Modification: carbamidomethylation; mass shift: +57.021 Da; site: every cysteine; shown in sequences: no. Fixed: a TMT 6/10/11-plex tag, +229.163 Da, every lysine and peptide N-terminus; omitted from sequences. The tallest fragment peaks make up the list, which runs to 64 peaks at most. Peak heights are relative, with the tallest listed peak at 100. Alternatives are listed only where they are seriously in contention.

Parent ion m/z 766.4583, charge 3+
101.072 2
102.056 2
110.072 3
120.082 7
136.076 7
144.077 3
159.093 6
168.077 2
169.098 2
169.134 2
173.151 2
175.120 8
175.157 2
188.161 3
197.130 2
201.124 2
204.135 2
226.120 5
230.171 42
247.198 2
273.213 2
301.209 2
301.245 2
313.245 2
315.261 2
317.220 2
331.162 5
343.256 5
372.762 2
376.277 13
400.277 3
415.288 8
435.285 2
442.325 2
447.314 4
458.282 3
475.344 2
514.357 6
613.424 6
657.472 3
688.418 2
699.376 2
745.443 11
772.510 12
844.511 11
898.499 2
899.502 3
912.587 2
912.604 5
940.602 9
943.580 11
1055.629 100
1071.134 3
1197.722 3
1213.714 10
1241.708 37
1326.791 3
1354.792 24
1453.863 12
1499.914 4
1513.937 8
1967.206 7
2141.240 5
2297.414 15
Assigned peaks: {"1055.629": "b6", "230.171": "tag ion", "1241.708": "b7", "1354.792": "b8", "772.510": "b3", "1453.863": "b9", "745.443": "y5", "844.511": "y6", "943.580": "y7", "1213.714": "a7", "940.602": "b5", "415.288": "int(GK)", "1967.206": "b12", "159.093": "immonium W", "514.357": "int(VGK)", "613.424": "int(VVGK)", "331.162": "y3", "912.604": "a5", "226.120": "int(PQ)", "1326.791": "a8", "101.072": "immonium Q", "688.418": "y4", "273.213": "a1", "169.098": "int(PA)", "301.209": "b1", "435.285": "b4++"}
Sequences that fit:
- AKNPADWIVVGKPQS (prob. 99%)
Elemental formula: C97[13C]12H176N23[15N]3O27
Calculated mass: 2296.3512 Da
Cleavages seen: 11 of 14
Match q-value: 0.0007
Taxon: Cupriavidus necator
Peptide ends: one end was not made by the enzyme
Order not fixed by the main ion series: K2-N3, P13-S15

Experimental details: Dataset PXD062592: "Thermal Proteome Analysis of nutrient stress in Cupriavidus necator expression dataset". The sample was sourced from Cupriavidus necator H16. The sample: strain: H16; material: cells. Proteins were digested with trypsin. The instrument in this experiment was Q Exactive. Processing: isotope clusters collapsed and converted to charge 1; other peaks left as measured.